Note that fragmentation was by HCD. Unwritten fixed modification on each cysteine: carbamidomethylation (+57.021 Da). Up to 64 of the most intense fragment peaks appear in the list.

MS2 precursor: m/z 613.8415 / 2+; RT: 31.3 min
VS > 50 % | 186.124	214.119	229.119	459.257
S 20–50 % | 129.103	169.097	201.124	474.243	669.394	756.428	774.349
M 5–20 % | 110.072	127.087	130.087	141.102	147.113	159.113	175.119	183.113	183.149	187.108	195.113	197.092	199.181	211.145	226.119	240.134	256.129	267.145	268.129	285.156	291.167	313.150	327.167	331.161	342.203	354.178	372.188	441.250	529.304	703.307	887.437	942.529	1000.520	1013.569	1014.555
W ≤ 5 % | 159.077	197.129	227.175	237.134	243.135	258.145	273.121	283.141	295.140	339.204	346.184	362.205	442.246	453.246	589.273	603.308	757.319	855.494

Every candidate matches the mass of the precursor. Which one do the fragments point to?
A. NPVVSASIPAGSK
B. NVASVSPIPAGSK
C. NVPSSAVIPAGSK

Best fit: B

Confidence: 99%
Fragment annotation:
m/z 186.124: a2
m/z 459.257: y5
m/z 214.119: b2
m/z 756.428: y8
m/z 669.394: y7
m/z 129.103: y1-H2O
m/z 169.097: internal PA
m/z 285.156: b3
m/z 141.102: internal PA-CO
m/z 354.178: b4-H2O
m/z 1013.569: y11
m/z 159.113: internal SV-CO
m/z 240.134: internal VAS-H2O
m/z 226.119: internal PAG
m/z 942.529: y10
m/z 313.150: internal PAGS
m/z 197.092: b2-NH3
m/z 441.250: y5-H2O
m/z 187.108: internal SV
m/z 291.167: y3
m/z 183.149: internal PI-CO
m/z 268.129: b3-NH3
m/z 147.113: y1
m/z 267.145: b3-H2O
m/z 130.087: y1-NH3
m/z 372.188: b4
m/z 211.145: internal PI
m/z 855.494: y9
m/z 339.204: internal IPAG
m/z 453.246: b5-H2O
m/z 362.205: y4
m/z 258.145: internal VAS
m/z 159.077: internal AS